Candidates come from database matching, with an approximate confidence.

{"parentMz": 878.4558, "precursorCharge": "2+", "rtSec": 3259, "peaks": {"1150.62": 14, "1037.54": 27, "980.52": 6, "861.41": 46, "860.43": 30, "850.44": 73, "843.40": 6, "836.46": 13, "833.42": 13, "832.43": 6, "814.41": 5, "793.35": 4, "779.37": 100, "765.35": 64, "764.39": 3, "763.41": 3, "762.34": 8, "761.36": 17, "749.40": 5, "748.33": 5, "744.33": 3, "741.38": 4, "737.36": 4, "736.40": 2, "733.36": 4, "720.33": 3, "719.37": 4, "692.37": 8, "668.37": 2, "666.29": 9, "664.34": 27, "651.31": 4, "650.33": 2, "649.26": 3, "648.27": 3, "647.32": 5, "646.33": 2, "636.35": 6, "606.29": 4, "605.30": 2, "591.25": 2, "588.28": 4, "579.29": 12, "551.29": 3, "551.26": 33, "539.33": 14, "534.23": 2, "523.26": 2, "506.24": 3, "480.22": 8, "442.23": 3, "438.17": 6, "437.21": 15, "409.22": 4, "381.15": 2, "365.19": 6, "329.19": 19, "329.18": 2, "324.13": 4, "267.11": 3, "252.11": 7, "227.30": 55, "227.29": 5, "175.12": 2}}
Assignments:
| m/z | ion |
|---|---|
| 175.12 | y1 |
| 329.19 | y3 |
| 539.33 | y5 |
| 668.37 | y6 |
| 836.46 | y8 |
| 980.52 | y10 |
| 1037.54 | y11 |
| 1150.62 | y12 |
| 606.29 | b5 |
| 719.37 | b6 |
| 833.42 | b8 |
| 588.28 | b5-H2O |
Plausible peptides:
1. LSW[+3.9949]SQLGGSPAEPIPGR, 80%
2. anything else, 20%

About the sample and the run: The sample analysed here came from Homo sapiens. Proteins were cut into peptides with trypsin. Precursors were fragmented using HCD; instrument: Orbitrap Exploris 480.